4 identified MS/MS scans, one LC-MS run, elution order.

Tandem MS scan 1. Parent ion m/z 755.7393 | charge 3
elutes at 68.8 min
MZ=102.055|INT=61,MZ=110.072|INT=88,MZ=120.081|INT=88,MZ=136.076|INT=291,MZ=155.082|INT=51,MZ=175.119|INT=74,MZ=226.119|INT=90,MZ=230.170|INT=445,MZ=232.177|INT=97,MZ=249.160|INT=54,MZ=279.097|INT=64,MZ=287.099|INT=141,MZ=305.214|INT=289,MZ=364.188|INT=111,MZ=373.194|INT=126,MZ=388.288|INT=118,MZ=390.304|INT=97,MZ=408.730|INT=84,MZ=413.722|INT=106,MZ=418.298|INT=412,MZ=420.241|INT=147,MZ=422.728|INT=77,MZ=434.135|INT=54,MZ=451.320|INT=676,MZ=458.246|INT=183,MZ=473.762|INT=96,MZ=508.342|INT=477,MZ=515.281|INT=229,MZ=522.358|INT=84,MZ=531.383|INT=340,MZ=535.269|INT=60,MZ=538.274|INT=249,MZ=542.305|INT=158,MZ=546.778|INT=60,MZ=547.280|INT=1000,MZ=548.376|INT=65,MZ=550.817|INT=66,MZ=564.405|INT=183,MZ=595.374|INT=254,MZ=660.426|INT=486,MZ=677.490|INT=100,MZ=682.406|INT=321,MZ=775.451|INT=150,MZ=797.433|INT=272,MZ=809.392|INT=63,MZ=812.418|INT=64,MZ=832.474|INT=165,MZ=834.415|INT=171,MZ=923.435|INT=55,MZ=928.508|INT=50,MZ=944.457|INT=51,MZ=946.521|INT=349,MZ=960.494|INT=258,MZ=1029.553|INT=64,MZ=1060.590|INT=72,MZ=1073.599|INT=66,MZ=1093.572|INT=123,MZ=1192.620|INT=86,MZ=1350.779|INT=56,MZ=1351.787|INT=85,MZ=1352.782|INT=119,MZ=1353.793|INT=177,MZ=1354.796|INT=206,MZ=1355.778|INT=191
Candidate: (tmtpro)-ILEN(deam)GNM(ox)VIYDSSGK(tmtpro)
Estimated confidence: 99%
Mods: a TMTpro tag on the N-terminus, deamidation on N4, oxidation on M7 and a TMTpro tag on K15; Theoretical neutral mass: 2264.1855 Da; Bond coverage: 13 of 14; Source protein: EP1-like glycoprotein 3 (At1g78850, Q9ZVA4); Protein's organism: Arabidopsis thaliana; Residues whose order the peaks leave open: M7-V8
Peak annotations:
MZ=102.055|INT=61 <immonium E>,MZ=110.072|INT=88 <?>,MZ=120.081|INT=88 <?>,MZ=136.076|INT=291 <immonium Y>,MZ=155.082|INT=51 <?>,MZ=175.119|INT=74 <?>,MZ=226.119|INT=90 <?>,MZ=230.170|INT=445 <?>,MZ=232.177|INT=97 <?>,MZ=249.160|INT=54 <?>,MZ=279.097|INT=64 <int. YD>,MZ=287.099|INT=141 <int. N(deam)GN>,MZ=305.214|INT=289 <intact tag>,MZ=364.188|INT=111 <?>,MZ=373.194|INT=126 <?>,MZ=388.288|INT=118 <?>,MZ=390.304|INT=97 <a1>,MZ=408.730|INT=84 <?>,MZ=413.722|INT=106 <?>,MZ=418.298|INT=412 <b1>,MZ=420.241|INT=147 <?>,MZ=422.728|INT=77 <?>,MZ=434.135|INT=54 <int. N(deam)GNM(ox)>,MZ=451.320|INT=676 <y1>,MZ=458.246|INT=183 <?>,MZ=473.762|INT=96 <?>,MZ=508.342|INT=477 <y2>,MZ=515.281|INT=229 <?>,MZ=522.358|INT=84 <?>,MZ=531.383|INT=340 <b2>,MZ=535.269|INT=60 <?>,MZ=538.274|INT=249 <?>,MZ=542.305|INT=158 <?>,MZ=546.778|INT=60 <?>,MZ=547.280|INT=1000 <?>,MZ=548.376|INT=65 <?>,MZ=550.817|INT=66 <?>,MZ=564.405|INT=183 <?>,MZ=595.374|INT=254 <y3>,MZ=660.426|INT=486 <b3>,MZ=677.490|INT=100 <?>,MZ=682.406|INT=321 <y4>,MZ=775.451|INT=150 <b4>,MZ=797.433|INT=272 <y5>,MZ=809.392|INT=63 <?>,MZ=812.418|INT=64 <?>,MZ=832.474|INT=165 <b5>,MZ=834.415|INT=171 <?>,MZ=923.435|INT=55 <?>,MZ=928.508|INT=50 <b6-H2O>,MZ=944.457|INT=51 <?>,MZ=946.521|INT=349 <b6>,MZ=960.494|INT=258 <y6>,MZ=1029.553|INT=64 <b7-CH4SO>,MZ=1060.590|INT=72 <?>,MZ=1073.599|INT=66 <?>,MZ=1093.572|INT=123 <?>,MZ=1192.620|INT=86 <b8>,MZ=1350.779|INT=56 <?>,MZ=1351.787|INT=85 <?>,MZ=1352.782|INT=119 <?>,MZ=1353.793|INT=177 <?>,MZ=1354.796|INT=206 <?>,MZ=1355.778|INT=191 <?>

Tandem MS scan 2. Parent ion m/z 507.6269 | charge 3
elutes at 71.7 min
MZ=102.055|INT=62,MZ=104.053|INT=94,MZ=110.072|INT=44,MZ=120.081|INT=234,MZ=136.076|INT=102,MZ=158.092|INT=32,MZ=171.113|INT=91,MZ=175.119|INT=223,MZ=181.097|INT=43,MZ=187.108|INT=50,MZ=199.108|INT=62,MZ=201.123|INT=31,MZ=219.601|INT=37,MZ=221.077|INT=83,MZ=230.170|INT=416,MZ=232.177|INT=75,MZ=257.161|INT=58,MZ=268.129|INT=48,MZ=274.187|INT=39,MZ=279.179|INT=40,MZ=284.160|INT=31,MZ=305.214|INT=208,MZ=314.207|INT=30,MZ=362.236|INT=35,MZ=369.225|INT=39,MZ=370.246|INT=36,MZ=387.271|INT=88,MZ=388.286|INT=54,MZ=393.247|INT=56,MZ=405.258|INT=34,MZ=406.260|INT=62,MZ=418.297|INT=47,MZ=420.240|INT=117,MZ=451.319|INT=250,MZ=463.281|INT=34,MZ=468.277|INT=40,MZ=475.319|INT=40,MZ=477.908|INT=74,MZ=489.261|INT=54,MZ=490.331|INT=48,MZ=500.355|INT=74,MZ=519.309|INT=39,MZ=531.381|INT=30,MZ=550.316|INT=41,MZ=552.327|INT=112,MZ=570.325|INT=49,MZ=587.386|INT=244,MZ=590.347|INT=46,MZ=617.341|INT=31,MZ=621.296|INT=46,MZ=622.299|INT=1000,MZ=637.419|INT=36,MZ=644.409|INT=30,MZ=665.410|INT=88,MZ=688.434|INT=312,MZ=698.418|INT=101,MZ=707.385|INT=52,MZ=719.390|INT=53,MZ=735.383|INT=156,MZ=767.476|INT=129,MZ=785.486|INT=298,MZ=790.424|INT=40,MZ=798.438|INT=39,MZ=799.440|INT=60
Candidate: (tmtpro)-DSDLPTSLLVR with an M+1 precursor
Estimated confidence: 99%
Mods: a TMTpro tag on the N-terminus; Theoretical neutral mass: 1518.8578 Da; Bond coverage: 9 of 10; Residues whose order the peaks leave open: S2-D3
Peak annotations:
MZ=102.055|INT=62 <?>,MZ=104.053|INT=94 <?>,MZ=110.072|INT=44 <?>,MZ=120.081|INT=234 <?>,MZ=136.076|INT=102 <?>,MZ=158.092|INT=32 <y1-NH3>,MZ=171.113|INT=91 <int. PT-CO>,MZ=175.119|INT=223 <y1>,MZ=181.097|INT=43 <int. PT-H2O>,MZ=187.108|INT=50 <?>,MZ=199.108|INT=62 <int. PT>,MZ=201.123|INT=31 <int. SL>,MZ=219.601|INT=37 <?>,MZ=221.077|INT=83 <?>,MZ=230.170|INT=416 <?>,MZ=232.177|INT=75 <?>,MZ=257.161|INT=58 <y2-NH3>,MZ=268.129|INT=48 <?>,MZ=274.187|INT=39 <y2>,MZ=279.179|INT=40 <?>,MZ=284.160|INT=31 <?>,MZ=305.214|INT=208 <intact tag>,MZ=314.207|INT=30 <int. SLL>,MZ=362.236|INT=35 <?>,MZ=369.225|INT=39 <?>,MZ=370.246|INT=36 <y3-NH3>,MZ=387.271|INT=88 <y3>,MZ=388.286|INT=54 <?>,MZ=393.247|INT=56 <y7++>,MZ=405.258|INT=34 <?>,MZ=406.260|INT=62 <?>,MZ=418.297|INT=47 <?>,MZ=420.240|INT=117 <b1>,MZ=451.319|INT=250 <?>,MZ=463.281|INT=34 <?>,MZ=468.277|INT=40 <?>,MZ=475.319|INT=40 <?>,MZ=477.908|INT=74 <?>,MZ=489.261|INT=54 <b2-H2O>,MZ=490.331|INT=48 <?>,MZ=500.355|INT=74 <y4>,MZ=519.309|INT=39 <?>,MZ=531.381|INT=30 <?>,MZ=550.316|INT=41 <?>,MZ=552.327|INT=112 <?>,MZ=570.325|INT=49 <?>,MZ=587.386|INT=244 <y5>,MZ=590.347|INT=46 <?>,MZ=617.341|INT=31 <?>,MZ=621.296|INT=46 <?>,MZ=622.299|INT=1000 <b3>,MZ=637.419|INT=36 <?>,MZ=644.409|INT=30 <?>,MZ=665.410|INT=88 <?>,MZ=688.434|INT=312 <y6>,MZ=698.418|INT=101 <?>,MZ=707.385|INT=52 <a4>,MZ=719.390|INT=53 <?>,MZ=735.383|INT=156 <b4>,MZ=767.476|INT=129 <y7-H2O>,MZ=785.486|INT=298 <y7>,MZ=790.424|INT=40 <?>,MZ=798.438|INT=39 <?>,MZ=799.440|INT=60 <?>

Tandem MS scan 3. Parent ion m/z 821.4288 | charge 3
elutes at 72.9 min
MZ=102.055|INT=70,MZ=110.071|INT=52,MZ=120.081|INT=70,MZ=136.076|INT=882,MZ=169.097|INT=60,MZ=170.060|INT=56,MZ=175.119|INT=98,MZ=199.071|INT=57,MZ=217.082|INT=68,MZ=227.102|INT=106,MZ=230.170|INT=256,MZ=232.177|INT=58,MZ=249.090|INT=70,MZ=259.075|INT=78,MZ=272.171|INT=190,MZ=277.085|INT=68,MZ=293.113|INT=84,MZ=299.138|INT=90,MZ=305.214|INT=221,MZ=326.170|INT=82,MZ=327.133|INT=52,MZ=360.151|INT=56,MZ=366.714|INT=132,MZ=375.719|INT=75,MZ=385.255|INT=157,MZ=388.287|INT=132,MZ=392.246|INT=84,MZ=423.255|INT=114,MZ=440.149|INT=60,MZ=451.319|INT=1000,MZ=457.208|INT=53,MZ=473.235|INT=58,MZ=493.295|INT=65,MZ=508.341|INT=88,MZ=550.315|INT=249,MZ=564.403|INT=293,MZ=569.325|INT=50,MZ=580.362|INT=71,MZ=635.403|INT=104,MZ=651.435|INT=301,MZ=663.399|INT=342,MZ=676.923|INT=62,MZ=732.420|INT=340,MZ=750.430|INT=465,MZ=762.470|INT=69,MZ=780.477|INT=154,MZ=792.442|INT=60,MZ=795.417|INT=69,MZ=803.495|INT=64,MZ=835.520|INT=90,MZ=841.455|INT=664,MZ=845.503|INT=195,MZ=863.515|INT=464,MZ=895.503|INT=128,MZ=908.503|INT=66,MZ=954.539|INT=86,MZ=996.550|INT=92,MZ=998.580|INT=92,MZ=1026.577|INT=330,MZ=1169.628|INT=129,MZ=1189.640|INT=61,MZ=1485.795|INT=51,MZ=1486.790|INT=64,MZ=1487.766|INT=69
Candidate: (tmtpro)-STGISLYYEM(ox)TDESLK(tmtpro) with an M+1 precursor
Estimated confidence: 99%
Mods: a TMTpro tag on the N-terminus, oxidation on M10 and a TMTpro tag on K16; Theoretical neutral mass: 2460.2591 Da; Bond coverage: 14 of 15; Source protein: Elongation factor 2 (LOS1, Q9ASR1); Protein's organism: Arabidopsis thaliana; Residues whose order the peaks leave open: E9-M10
Peak annotations:
MZ=102.055|INT=70 <immonium E>,MZ=110.071|INT=52 <?>,MZ=120.081|INT=70 <?>,MZ=136.076|INT=882 <immonium Y>,MZ=169.097|INT=60 <?>,MZ=170.060|INT=56 <?>,MZ=175.119|INT=98 <?>,MZ=199.071|INT=57 <int. TD-H2O>,MZ=217.082|INT=68 <int. TD>,MZ=227.102|INT=106 <?>,MZ=230.170|INT=256 <?>,MZ=232.177|INT=58 <?>,MZ=249.090|INT=70 <int. M(ox)T>,MZ=259.075|INT=78 <int. EM(ox)-H2O>,MZ=272.171|INT=190 <?>,MZ=277.085|INT=68 <int. EM(ox)>,MZ=293.113|INT=84 <int. YE>,MZ=299.138|INT=90 <int. YY-CO>,MZ=305.214|INT=221 <intact tag>,MZ=326.170|INT=82 <?>,MZ=327.133|INT=52 <int. YY>,MZ=360.151|INT=56 <?>,MZ=366.714|INT=132 <?>,MZ=375.719|INT=75 <?>,MZ=385.255|INT=157 <?>,MZ=388.287|INT=132 <?>,MZ=392.246|INT=84 <b1>,MZ=423.255|INT=114 <?>,MZ=440.149|INT=60 <int. YEM(ox)>,MZ=451.319|INT=1000 <y1>,MZ=457.208|INT=53 <?>,MZ=473.235|INT=58 <?>,MZ=493.295|INT=65 <b2>,MZ=508.341|INT=88 <?>,MZ=550.315|INT=249 <b3>,MZ=564.403|INT=293 <y2>,MZ=569.325|INT=50 <?>,MZ=580.362|INT=71 <?>,MZ=635.403|INT=104 <a4>,MZ=651.435|INT=301 <y3>,MZ=663.399|INT=342 <b4>,MZ=676.923|INT=62 <?>,MZ=732.420|INT=340 <b5-H2O>,MZ=750.430|INT=465 <b5>,MZ=762.470|INT=69 <y4-H2O>,MZ=780.477|INT=154 <y4>,MZ=792.442|INT=60 <?>,MZ=795.417|INT=69 <?>,MZ=803.495|INT=64 <?>,MZ=835.520|INT=90 <a6>,MZ=841.455|INT=664 <?>,MZ=845.503|INT=195 <b6-H2O>,MZ=863.515|INT=464 <b6>,MZ=895.503|INT=128 <y5>,MZ=908.503|INT=66 <?>,MZ=954.539|INT=86 <?>,MZ=996.550|INT=92 <y6>,MZ=998.580|INT=92 <a7>,MZ=1026.577|INT=330 <b7>,MZ=1169.628|INT=129 <?>,MZ=1189.640|INT=61 <b8>,MZ=1485.795|INT=51 <?>,MZ=1486.790|INT=64 <?>,MZ=1487.766|INT=69 <?>

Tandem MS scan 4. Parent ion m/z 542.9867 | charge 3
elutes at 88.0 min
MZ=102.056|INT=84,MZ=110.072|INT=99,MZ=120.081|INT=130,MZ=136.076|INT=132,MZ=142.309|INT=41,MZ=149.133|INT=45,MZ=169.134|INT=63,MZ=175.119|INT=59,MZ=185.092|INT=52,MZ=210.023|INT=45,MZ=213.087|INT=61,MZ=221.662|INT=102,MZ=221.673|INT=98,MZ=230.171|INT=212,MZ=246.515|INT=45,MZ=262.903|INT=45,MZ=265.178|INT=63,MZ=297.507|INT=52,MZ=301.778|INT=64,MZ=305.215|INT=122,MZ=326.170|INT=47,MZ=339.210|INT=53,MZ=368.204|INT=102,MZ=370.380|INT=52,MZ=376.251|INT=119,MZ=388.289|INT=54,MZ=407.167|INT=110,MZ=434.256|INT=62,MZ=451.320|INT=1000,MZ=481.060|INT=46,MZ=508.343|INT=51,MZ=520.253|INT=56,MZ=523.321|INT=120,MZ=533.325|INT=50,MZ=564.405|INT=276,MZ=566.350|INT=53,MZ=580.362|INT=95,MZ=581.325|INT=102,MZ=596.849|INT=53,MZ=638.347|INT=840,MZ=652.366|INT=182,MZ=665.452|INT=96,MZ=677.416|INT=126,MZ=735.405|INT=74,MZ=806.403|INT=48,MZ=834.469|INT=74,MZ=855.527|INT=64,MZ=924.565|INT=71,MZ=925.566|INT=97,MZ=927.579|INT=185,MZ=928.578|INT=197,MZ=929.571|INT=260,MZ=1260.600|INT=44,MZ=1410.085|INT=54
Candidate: (tmtpro)-EFAPSIPEK(tmtpro) with an M+1 precursor
Estimated confidence: 99%
Mods: a TMTpro tag on the N-terminus and a TMTpro tag on K9; Theoretical neutral mass: 1624.9322 Da; Bond coverage: 6 of 8; Residues whose order the peaks leave open: P4-I6
Peak annotations:
MZ=102.056|INT=84 <immonium E>,MZ=110.072|INT=99 <?>,MZ=120.081|INT=130 <immonium F>,MZ=136.076|INT=132 <?>,MZ=142.309|INT=41 <?>,MZ=149.133|INT=45 <?>,MZ=169.134|INT=63 <?>,MZ=175.119|INT=59 <?>,MZ=185.092|INT=52 <?>,MZ=210.023|INT=45 <?>,MZ=213.087|INT=61 <?>,MZ=221.662|INT=102 <?>,MZ=221.673|INT=98 <?>,MZ=230.171|INT=212 <?>,MZ=246.515|INT=45 <?>,MZ=262.903|INT=45 <?>,MZ=265.178|INT=63 <?>,MZ=297.507|INT=52 <?>,MZ=301.778|INT=64 <?>,MZ=305.215|INT=122 <intact tag>,MZ=326.170|INT=47 <?>,MZ=339.210|INT=53 <y3++>,MZ=368.204|INT=102 <?>,MZ=370.380|INT=52 <?>,MZ=376.251|INT=119 <?>,MZ=388.289|INT=54 <?>,MZ=407.167|INT=110 <?>,MZ=434.256|INT=62 <b1>,MZ=451.320|INT=1000 <y1>,MZ=481.060|INT=46 <?>,MZ=508.343|INT=51 <?>,MZ=520.253|INT=56 <?>,MZ=523.321|INT=120 <?>,MZ=533.325|INT=50 <?>,MZ=564.405|INT=276 <?>,MZ=566.350|INT=53 <?>,MZ=580.362|INT=95 <y2>,MZ=581.325|INT=102 <b2>,MZ=596.849|INT=53 <y8++>,MZ=638.347|INT=840 <?>,MZ=652.366|INT=182 <b3>,MZ=665.452|INT=96 <?>,MZ=677.416|INT=126 <y3>,MZ=735.405|INT=74 <?>,MZ=806.403|INT=48 <?>,MZ=834.469|INT=74 <?>,MZ=855.527|INT=64 <?>,MZ=924.565|INT=71 <?>,MZ=925.566|INT=97 <?>,MZ=927.579|INT=185 <?>,MZ=928.578|INT=197 <?>,MZ=929.571|INT=260 <?>,MZ=1260.600|INT=44 <?>,MZ=1410.085|INT=54 <?>

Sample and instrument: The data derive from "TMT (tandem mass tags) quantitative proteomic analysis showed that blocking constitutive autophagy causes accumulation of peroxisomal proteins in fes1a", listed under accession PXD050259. Material from Arabidopsis thaliana was analysed. Nine-day-old seedlings were lysed in SDT buffer, digested with trypsin by FASP, and 100 µg peptides per sample were TMT-labelled. The pooled peptides were fractionated and analysed by LC-MS/MS on a Q Exactive HF. Experimental condition: material: seedlings; medium: MS solid medium. Digested with trypsin. Note that the data were acquired on Q Exactive HF with HCD fragmentation.